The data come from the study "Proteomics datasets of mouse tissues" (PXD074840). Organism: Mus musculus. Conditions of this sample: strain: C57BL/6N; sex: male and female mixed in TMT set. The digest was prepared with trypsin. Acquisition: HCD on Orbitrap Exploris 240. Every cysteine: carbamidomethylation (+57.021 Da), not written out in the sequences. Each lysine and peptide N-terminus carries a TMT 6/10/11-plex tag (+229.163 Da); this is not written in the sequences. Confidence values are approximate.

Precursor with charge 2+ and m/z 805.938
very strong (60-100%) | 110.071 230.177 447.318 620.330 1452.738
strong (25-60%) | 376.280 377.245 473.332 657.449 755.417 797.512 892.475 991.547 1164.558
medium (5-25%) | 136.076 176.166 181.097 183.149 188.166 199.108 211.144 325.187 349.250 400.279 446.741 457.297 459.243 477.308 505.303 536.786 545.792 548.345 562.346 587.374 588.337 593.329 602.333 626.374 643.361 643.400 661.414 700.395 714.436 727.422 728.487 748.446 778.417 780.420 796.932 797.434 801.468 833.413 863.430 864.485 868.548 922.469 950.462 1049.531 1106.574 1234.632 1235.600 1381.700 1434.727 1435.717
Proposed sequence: FQDWGSVDAK, probability 0.90
Mods: only the fixed ones
Calculated mass: 1609.8506 Da
Bonds covered: 8 of 9
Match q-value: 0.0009
From protein: Gamma-crystallin C (Crygc, Q61597)
Location: 154-163
Taxon: Mus musculus
Precursor neutral mass: 1609.861 Da
Order not fixed by the main ion series: W4-G5
Peak assignments: a(1) = 349.25, y(1) = 376.28, b(1) = 377.25, y(2) = 447.32, a(2) = 477.31, b(2) = 505.30, y(3) = 562.35, b(3) = 620.33, y(4)-H2O = 643.40, y(4) = 661.41, y(5) = 748.45, precursor-H2O(2+) = 796.93, precursor-NH3(2+) = 797.43, b(5) = 863.43, a(6) = 922.47, b(6) = 950.46, y(7) = 991.55, b(7) = 1049.53, y(8) = 1106.57, b(8) = 1164.56, y(9) = 1234.63, b(9) = 1235.60